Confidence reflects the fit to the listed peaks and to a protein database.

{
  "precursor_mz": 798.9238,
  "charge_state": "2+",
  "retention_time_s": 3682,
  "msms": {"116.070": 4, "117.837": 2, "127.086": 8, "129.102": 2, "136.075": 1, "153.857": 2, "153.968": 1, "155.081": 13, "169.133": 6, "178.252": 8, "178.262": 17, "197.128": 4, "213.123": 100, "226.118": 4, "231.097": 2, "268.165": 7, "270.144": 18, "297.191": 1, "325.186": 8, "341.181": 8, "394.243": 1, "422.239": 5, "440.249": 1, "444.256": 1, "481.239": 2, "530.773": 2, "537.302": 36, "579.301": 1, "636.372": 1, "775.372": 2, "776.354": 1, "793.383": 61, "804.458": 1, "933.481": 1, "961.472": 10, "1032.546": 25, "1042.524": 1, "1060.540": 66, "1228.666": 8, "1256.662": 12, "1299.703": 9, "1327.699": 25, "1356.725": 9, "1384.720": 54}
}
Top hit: SSIRSFDPAVPVAGPP [near certain]
PTMs: none | Elemental formula: C72H113N19O22 | Share of listed intensity explained: 93% | Cleavages seen: 9 of 15 | Organism: Homo sapiens | Precursor neutral mass: 1595.833 Da
Ions assigned: y2 (213.123); b10 (1060.540); b7 (793.383); b14 (1384.720); y6 (537.302); a10 (1032.546); b13 (1327.699); y3 (270.144); int. GP (155.081); b12 (1256.662); b9 (961.472); a13 (1299.703); a14 (1356.725); int. PVAG (325.186); a12 (1228.666); y4 (341.181); int. GP-CO (127.086); int. PAV (268.165); int. VP-CO (169.133); int. PVAGP (422.239); int. VP (197.128); y1 (116.070); int. AGP (226.118); b9^2 (481.239); b10^2 (530.773); b7-H2O (775.372); b11^2 (579.301); y9 (804.458); a9 (933.481); y7 (636.372); b10-H2O (1042.524); b4 (444.256); y5 (440.249); b7-NH3 (776.354)

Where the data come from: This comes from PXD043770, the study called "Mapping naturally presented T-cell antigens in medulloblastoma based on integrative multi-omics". The sample analysed here came from Homo sapiens. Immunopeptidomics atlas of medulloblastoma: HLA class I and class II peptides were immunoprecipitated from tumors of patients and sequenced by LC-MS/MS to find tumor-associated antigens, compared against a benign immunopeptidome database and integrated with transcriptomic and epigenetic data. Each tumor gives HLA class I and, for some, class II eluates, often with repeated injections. Sample details: material: brain tumor tissue; clinical group: medulloblastoma; extract: HLA class II immunoprecipitation (Tü39 and L243). The spectra come from peptides that were not subjected to protease digestion. The spectra come from Orbitrap Fusion Lumos, and fragmentation was by HCD.